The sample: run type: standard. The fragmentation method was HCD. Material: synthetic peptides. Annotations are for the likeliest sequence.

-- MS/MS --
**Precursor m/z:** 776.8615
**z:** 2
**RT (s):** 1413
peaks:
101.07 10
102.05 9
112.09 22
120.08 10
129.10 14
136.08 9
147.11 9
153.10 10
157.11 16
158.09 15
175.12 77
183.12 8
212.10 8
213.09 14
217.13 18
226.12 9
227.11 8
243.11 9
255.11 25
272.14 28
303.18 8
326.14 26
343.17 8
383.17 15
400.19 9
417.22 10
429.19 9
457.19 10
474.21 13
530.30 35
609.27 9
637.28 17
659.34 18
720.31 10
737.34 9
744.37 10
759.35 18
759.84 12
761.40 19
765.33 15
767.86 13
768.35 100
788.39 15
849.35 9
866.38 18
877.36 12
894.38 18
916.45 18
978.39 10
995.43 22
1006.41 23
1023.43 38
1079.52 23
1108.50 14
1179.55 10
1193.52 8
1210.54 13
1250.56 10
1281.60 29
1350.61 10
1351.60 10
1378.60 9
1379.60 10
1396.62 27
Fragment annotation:
175.12: y1 +R
303.18: y2 +Q
417.22: y4 +GG
530.30: y5 +L
659.34: y6 +E
788.39: y7 +E
916.45: y8 +Q
1079.52: y9 +Y
1210.54: y10 +M
1281.60: y11 +A
1396.62: y12 +D
272.14: b2 +RD
343.17: b3 +A
474.21: b4 +M
637.28: b5 +Y
765.33: b6 +Q
383.17: b6++
894.38: b7 +E
1023.43: b8 +E
1193.52: b10 +LG
1250.56: b11 +G
1378.60: b12 +Q
157.11: y1-H2O
158.09: y1-NH3
400.19: y4-NH3
1379.60: y12-NH3
255.11: b2-NH3
326.14: b3-NH3
457.19: b4-NH3
877.36: b7-NH3
1006.41: b8-NH3
737.34: a6
866.38: a7
995.43: a8
1350.61: a12
767.86: prec-H2O++
768.35: prec-NH3++
101.07: imm(Q)
102.05: imm(E)
112.09: imm(R-NH3)
136.08: imm(Y)
Possible sequences:
* RDAMYQEELGGQR: high, 99%
Modifications: none; Calculated monoisotopic mass: 1551.7100 Da; Mass error: -1.0 ppm; Share of listed intensity explained: 76%; Backbone bonds with an ion: 12 of 12; Observed mass: 1551.708 Da; Residues the ladder does not order: none